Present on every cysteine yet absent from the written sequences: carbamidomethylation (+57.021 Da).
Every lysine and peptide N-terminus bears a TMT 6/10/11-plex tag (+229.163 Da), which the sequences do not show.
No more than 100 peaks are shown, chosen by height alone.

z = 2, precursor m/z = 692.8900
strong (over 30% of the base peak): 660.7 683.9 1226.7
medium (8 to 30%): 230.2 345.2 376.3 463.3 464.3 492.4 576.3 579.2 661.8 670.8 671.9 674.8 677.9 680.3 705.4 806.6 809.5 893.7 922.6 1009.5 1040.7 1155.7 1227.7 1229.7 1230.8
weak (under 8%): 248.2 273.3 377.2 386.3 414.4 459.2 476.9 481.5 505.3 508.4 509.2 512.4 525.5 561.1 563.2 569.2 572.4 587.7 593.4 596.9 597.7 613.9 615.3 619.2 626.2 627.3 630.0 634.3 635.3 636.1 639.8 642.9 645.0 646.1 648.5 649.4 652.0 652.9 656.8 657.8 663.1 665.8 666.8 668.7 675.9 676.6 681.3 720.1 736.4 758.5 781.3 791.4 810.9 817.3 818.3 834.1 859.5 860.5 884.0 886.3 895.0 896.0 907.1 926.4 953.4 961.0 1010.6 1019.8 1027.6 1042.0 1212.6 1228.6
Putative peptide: DFSTELSK 0.99
Chemical formula: C56[13C]8H103N11[15N]2O20
Precursor mass error: +0.2 ppm
Bonds covered: 7 of 7
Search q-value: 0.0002
From protein: Vesicle-associated membrane protein 7B (PAPYR_5991, A0ABQ8UK34)
Order not shown by the fragments: none
Matched peaks: 376.3 y1; 463.3 y2; 576.3 y3; 705.4 y4; 806.6 y5; 893.7 y6; 1040.7 y7; 345.2 b1; 492.4 b2; 579.2 b3; 680.3 b4; 809.5 b5; 922.6 b6; 1009.5 b7; 791.4 b5-H2O; 683.9 parent-H2O++; 377.2 y1 iso1; 681.3 b4 iso1; 1010.6 b7 iso1

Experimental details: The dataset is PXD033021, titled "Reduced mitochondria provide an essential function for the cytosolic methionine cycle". The biological material was derived from Paratrimastix pyriformis. Recorded for this sample: material: cells; tmt channels: differential centrifugation subcellular fractions (LOPIT). The digest was prepared with trypsin. Fragmentation was carried out by CID, with Orbitrap Fusion as the instrument. Fragment masses are of low resolution, good to about 0.5 m/z.